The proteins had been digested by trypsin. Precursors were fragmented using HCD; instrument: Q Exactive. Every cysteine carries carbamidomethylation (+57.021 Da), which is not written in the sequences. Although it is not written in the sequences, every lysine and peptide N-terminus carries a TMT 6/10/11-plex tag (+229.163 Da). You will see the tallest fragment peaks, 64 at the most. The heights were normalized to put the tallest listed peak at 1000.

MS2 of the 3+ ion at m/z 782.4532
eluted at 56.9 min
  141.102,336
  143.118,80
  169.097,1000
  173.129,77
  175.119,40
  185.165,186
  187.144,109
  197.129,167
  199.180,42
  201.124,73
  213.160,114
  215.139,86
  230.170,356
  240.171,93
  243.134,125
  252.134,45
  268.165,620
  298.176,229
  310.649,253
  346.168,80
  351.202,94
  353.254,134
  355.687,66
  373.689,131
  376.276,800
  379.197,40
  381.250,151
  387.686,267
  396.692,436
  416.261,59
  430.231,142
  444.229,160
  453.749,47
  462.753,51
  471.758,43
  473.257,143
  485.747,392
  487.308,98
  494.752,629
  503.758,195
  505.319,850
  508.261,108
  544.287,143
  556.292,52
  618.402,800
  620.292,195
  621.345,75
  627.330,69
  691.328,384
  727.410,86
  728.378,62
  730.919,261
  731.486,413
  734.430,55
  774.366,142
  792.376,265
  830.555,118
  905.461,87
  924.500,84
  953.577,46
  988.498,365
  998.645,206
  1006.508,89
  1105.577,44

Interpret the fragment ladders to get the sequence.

The precursor, m/z 782.4532 with charge state 3+, has neutral mass 2344.338 Da.

y series, reading in from the C-terminus, initial value water plus a proton (19.018):
y1 376.276: +357.258 = K(+229.16)
y2 505.319: +129.043 = E
y3 618.402: +113.083 = L/I
y4 731.486: +113.084 = L/I
y5 830.555: +99.069 = V
y7 998.645: +168.090 = a gap that could be A + P
Interval from the last y ion to the full peptide (MH+): 1346.70 = a gap (residues unknown)

In the b series, reading runs from the N-terminus and begins at a proton (1.007):
b2 473.257: +472.250 = a gap that could be D + Q, or E + N, or G + W, after taking off the terminal +229.16
b3 620.292: +147.035 = M(+15.99)
b4 691.328: +71.036 = A
b5 792.376: +101.048 = T
b6 905.461: +113.085 = L/I
b7 1006.508: +101.047 = T
b8 1105.577: +99.069 = V

From b 1105.577, y 998.645 and the neutral mass: 242.13 = a gap that could be E + L/I

These steps get as far as <gap 472.250>M(+15.99)ATLTV<gap 242.13><gap 168.090>VLLEK, leaving the gaps open. Mass does not tell L from I, so L stands for either.

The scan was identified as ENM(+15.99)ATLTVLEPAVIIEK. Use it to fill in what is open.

Gap 472.250 -> (+229.16)-EN (472.248)
Gap 242.13 -> LE (242.127)
Gap 168.090 -> PA (168.090)
The whole peptide comes to 2344.333 Da, against 2344.338 measured.

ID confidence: 99%
Fragment ions: 230.170 -> cleaved tag | 268.165 -> internal PAV | 376.276 -> y1 | 381.250 -> internal PAVI | 473.257 -> b2 | 487.308 -> y2-H2O | 505.319 -> y2 | 556.292 -> b3-CH4SO | 618.402 -> y3 | 620.292 -> b3 | 627.330 -> b4-CH4SO | 691.328 -> b4 | 728.378 -> b5-CH4SO | 731.486 -> y4 | 774.366 -> b5-H2O | 792.376 -> b5 | 830.555 -> y5 | 905.461 -> b6 | 988.498 -> b7-H2O | 998.645 -> y7 | 1006.508 -> b7 | 1105.577 -> b8